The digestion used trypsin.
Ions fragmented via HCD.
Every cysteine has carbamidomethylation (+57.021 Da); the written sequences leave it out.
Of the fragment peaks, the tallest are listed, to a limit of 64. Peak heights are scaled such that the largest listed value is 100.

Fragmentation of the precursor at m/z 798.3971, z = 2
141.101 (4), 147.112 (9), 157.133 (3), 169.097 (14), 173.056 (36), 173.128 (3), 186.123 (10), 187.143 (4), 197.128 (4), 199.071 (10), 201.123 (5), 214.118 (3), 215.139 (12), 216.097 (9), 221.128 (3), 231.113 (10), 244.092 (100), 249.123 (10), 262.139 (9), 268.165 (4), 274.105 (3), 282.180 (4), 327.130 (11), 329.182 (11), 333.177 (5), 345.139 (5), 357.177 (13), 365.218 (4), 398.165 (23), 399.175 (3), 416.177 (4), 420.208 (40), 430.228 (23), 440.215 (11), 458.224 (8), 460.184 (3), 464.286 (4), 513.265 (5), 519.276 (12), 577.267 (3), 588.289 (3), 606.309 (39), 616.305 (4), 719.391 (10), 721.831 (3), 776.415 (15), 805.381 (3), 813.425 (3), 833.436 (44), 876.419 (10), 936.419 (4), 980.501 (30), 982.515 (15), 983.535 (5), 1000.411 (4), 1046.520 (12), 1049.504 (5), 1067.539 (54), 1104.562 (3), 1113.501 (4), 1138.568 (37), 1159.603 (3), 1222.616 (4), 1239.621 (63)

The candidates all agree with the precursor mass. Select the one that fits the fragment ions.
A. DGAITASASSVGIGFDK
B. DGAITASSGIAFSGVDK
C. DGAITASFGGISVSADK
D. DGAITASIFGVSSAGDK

The answer is C, DGAITASFGGISVSADK. Series b and y, matched ions: 11 for A, 11 for B, 17 for C and 11 for D.

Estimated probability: 99%
Peak annotations: y1 = 147.112, b2 = 173.056, int. IS-28 = 173.128, int. IT-28 = 187.143, int. IT-18 = 197.128, int. IS = 201.123, int. IT = 215.139, a3 = 216.097, b3 = 244.092, y2 = 262.139, int. SAD = 274.105, a4 = 329.182, y3 = 333.177, b4 = 357.177, y4 = 420.208, a5 = 430.228, b5-18 = 440.215, b5 = 458.224, y5 = 519.276, y6 = 606.309, y7 = 719.391, y8 = 776.415, y9 = 833.436, y10 = 980.501, y11 = 1067.539, y12 = 1138.568, y13 = 1239.621